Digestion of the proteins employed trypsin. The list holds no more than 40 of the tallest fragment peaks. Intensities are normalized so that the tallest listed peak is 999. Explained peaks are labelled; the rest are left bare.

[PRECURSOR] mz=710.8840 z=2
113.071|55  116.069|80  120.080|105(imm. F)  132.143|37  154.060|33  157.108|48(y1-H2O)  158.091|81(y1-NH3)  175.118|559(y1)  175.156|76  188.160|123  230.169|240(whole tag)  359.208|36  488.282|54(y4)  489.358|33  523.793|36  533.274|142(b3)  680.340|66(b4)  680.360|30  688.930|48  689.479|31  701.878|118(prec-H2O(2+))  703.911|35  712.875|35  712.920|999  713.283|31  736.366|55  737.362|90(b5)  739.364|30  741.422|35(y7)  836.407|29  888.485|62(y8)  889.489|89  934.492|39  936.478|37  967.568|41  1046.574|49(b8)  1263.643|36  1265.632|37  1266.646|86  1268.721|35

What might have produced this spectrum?
(tmt)-STDFGPVLAER (confident, 99%)

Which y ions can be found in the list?
y1, y4, y7 and y8.

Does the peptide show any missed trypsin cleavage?
No, none.

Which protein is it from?
WD_REPEATS_REGION domain-containing protein (HaLaN_21162, A0A699ZYV2, Haematococcus lacustris), residues 194 to 204; number of other genes with the same peptide: 1.

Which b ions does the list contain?
b3, b4, b5 and b8.